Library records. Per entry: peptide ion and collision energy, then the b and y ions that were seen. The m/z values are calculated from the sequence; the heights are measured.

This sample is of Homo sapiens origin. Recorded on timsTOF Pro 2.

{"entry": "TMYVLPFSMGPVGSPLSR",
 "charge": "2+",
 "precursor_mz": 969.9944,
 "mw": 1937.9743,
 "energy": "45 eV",
 "productMz": [396.159, 472.288, 495.227, 608.311, 616.341, 812.462, 852.432, 869.484, 1070.505, 1087.556, 1224.579, 1331.678, 1444.762],
 "i": [100, 43, 30, 52, 39, 29, 26, 61, 21, 52, 53, 46, 23],
 "annotation": ["b3", "y4", "b4", "b5", "y6", "y8", "b7", "y9", "b9", "y11", "b11", "y13", "y14"]}

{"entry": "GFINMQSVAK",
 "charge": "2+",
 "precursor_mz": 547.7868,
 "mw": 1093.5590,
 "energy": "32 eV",
 "productMz": [404.250, 532.309, 663.349, 777.392, 890.476, 948.461],
 "i": [30, 39, 82, 100, 65, 21],
 "annotation": ["y4", "y5", "y6", "y7", "y8", "b9"]}

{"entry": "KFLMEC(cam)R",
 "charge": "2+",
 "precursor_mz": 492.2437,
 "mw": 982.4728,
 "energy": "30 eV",
 "productMz": [335.150, 389.255, 464.192, 595.233, 708.317, 855.385],
 "i": [74, 79, 36, 57, 100, 66],
 "annotation": ["y2", "b3", "y3", "y4", "y5", "y6"]}

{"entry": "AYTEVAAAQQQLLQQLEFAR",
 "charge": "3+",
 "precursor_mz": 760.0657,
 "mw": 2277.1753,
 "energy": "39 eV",
 "productMz": [393.224, 465.198, 522.267, 635.351, 687.380, 763.410, 891.468, 1004.552, 1117.636, 1245.695, 1274.638, 1501.812],
 "i": [50, 50, 58, 66, 65, 61, 100, 29, 68, 80, 51, 44],
 "annotation": ["y3", "b4", "y4", "y5", "y11++", "y6", "y7", "y8", "y9", "y10", "b12", "y12"]}

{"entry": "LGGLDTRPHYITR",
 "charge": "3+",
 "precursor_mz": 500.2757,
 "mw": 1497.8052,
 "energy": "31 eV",
 "productMz": [341.218, 389.251, 393.716, 522.291, 552.314, 555.788, 579.804, 636.346, 664.857, 689.373, 693.368, 786.426],
 "i": [13, 13, 2, 23, 33, 22, 24, 13, 21, 18, 100, 30],
 "annotation": ["b4", "y3", "y6++", "y8++", "y4", "b10++", "y9++", "y10++", "y11++", "y5", "y12++", "y6"]}

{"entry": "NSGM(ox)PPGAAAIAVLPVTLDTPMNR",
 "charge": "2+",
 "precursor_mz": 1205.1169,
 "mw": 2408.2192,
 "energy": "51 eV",
 "productMz": [733.330, 799.340, 870.377, 1054.499, 1143.583],
 "i": [77, 100, 52, 50, 33],
 "annotation": ["y6", "b9", "b10", "b12", "y10"]}

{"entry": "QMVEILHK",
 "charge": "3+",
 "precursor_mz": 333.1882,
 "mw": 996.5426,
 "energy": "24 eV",
 "productMz": [284.172, 397.256, 488.217, 510.340, 639.382, 738.451],
 "i": [73, 44, 72, 53, 100, 37],
 "annotation": ["y2", "y3", "b4", "y4", "y5", "y6"]}

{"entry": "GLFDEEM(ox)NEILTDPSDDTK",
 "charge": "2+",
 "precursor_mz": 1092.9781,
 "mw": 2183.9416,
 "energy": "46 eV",
 "productMz": [433.208, 478.214, 562.251, 565.246, 662.299, 691.293, 777.326, 838.329, 878.374, 952.372, 991.458, 1081.414, 1104.542, 1194.498, 1233.584, 1307.582, 1347.627, 1494.663, 1523.657, 1623.705],
 "i": [44, 79, 33, 72, 98, 28, 51, 58, 100, 36, 51, 37, 26, 37, 19, 37, 26, 47, 22, 30],
 "annotation": ["b4", "y4", "b5", "y5", "y6", "b6", "y7", "b7", "y8", "b8", "y9", "b9", "y10", "b10", "y11", "b11", "y12", "y13", "b13", "y14"]}

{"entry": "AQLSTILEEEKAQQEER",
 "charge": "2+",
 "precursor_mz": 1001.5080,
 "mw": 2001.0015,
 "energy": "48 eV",
 "productMz": [313.187, 561.263, 727.435, 760.358, 888.453, 1146.539, 1275.581, 1388.665],
 "i": [20, 90, 39, 63, 100, 10, 55, 12],
 "annotation": ["b3", "y4", "b7", "y6", "y7", "y9", "y10", "y11"]}

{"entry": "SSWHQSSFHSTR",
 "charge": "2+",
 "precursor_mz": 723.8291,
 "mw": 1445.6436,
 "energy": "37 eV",
 "productMz": [498.210, 500.258, 626.268, 647.326, 734.358, 821.390, 949.449, 1272.587],
 "i": [100, 45, 48, 42, 28, 46, 67, 51],
 "annotation": ["b4", "y4", "b5", "y5", "y6", "y7", "y8", "y10"]}

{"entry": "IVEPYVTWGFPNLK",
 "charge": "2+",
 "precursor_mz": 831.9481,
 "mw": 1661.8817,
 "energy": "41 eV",
 "productMz": [213.160, 342.202, 374.240, 439.255, 471.293, 602.318, 618.361, 675.382, 701.387, 802.435, 861.462, 962.509, 988.514, 1045.535, 1061.578, 1192.604, 1224.641, 1321.694, 1403.699, 1450.737, 1549.805],
 "i": [41, 27, 25, 28, 83, 25, 48, 79, 21, 15, 43, 100, 16, 20, 70, 6, 3, 58, 9, 17, 18],
 "annotation": ["b2", "b3", "y3", "b4", "y4", "b5", "y5", "y6", "b6", "b7", "y7", "y8", "b8", "b9", "y9", "b10", "y10", "y11", "b12", "y12", "y13"]}